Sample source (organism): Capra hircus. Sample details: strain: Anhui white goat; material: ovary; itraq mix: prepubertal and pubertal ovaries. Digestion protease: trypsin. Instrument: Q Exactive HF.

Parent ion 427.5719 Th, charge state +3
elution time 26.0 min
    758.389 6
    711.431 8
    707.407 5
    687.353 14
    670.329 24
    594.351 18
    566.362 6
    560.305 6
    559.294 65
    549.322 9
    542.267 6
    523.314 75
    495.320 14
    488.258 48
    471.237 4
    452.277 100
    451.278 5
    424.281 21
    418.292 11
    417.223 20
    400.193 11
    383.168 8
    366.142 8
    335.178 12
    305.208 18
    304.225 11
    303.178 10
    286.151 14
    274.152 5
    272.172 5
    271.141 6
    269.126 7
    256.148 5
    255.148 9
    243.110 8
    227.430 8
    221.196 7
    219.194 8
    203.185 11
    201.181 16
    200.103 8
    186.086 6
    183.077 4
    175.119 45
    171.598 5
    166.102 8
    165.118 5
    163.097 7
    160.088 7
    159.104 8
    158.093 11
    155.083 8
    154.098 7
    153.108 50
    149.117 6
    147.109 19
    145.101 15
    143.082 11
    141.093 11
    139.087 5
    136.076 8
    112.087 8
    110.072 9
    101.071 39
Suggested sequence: (+304.21)-FAAQAANQR (99%)
Chemical formula: C48[13C]7H89N18[15N]O16; Precursor mass error: -0.1 ppm; Explained intensity: 62%; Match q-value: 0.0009; Residues the ladder does not order: none
Peak assignments: y1 = 175.119 | y2 = 303.178 | y3 = 417.223 | y4 = 488.258 | y5 = 559.294 | y6 = 687.353 | y7 = 758.389 | b1 = 452.277 | b2 = 523.314 | b3 = 594.351 | y1-NH3 = 158.093 | y2-NH3 = 286.151 | y3-NH3 = 400.193 | y4-NH3 = 471.237 | y5-NH3 = 542.267 | y6-NH3 = 670.329 | a1 = 424.281 | a2 = 495.320 | a3 = 566.362 | internal AA = 143.082 | internal AN = 186.086 | internal AQ = 200.103 | internal NQ = 243.110 | internal AAQ = 271.141 | immonium Q = 101.071 | immonium R-NH3 = 112.087